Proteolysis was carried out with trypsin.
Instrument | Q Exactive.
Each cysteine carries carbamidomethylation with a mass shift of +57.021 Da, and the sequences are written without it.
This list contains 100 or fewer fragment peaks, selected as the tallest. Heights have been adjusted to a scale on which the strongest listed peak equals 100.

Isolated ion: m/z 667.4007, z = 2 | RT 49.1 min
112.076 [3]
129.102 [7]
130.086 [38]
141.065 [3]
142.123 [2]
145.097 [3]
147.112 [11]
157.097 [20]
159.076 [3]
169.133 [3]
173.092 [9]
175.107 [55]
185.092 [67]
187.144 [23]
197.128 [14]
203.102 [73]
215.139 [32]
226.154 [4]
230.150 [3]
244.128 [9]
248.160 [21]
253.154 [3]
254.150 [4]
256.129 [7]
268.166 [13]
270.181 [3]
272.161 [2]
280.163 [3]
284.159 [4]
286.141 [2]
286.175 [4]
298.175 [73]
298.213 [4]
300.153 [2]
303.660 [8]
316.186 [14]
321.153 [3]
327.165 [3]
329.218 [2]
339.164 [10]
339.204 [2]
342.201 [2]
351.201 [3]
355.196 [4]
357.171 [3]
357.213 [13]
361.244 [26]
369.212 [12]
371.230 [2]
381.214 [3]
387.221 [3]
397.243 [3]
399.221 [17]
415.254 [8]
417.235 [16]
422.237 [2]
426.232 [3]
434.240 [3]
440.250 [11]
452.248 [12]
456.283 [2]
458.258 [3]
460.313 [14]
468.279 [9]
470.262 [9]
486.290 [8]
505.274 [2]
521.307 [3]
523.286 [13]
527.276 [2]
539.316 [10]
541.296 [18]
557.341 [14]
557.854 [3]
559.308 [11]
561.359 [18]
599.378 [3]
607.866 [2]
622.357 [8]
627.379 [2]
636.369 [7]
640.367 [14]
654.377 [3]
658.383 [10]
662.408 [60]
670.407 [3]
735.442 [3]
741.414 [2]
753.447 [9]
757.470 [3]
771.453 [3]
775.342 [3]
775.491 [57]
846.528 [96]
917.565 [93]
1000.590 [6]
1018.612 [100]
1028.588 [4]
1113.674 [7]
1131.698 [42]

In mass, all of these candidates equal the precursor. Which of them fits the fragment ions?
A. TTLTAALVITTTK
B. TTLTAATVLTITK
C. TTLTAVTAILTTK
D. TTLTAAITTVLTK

Best fit: D
How many b and y ions match? 13 for A, 12 for B, 9 for C and 15 for D.

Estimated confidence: confident, 99%
Identified fragments: y1-H2O = 129.10, y1-NH3 = 130.09, internal-TA-CO = 145.10, y1 = 147.11, internal-TA = 173.09, a2 = 175.11, b2-H2O = 185.09, internal-TL-CO = 187.14, internal-TL-H2O = 197.13, b2 = 203.10, internal-TL = 215.14, y2-H2O = 230.15, internal-TAA = 244.13, y2 = 248.16, internal-LTA-H2O = 268.17, internal-LTA = 286.18, b3-H2O = 298.18, b3 = 316.19, internal-LTAA = 357.21, y3 = 361.24, internal-TLTA = 387.22, b4-H2O = 399.22, y8-NH3(2+) = 415.25, b4 = 417.24, y4 = 460.31, b5-H2O = 470.26, b6-H2O = 541.30, y11-H2O(2+) = 557.34, b6 = 559.31, y5 = 561.36, y12-H2O(2+) = 607.87, b7-H2O = 654.38, y6 = 662.41, y7 = 775.49, y8 = 846.53, y9 = 917.57, y10 = 1018.61, y11 = 1131.70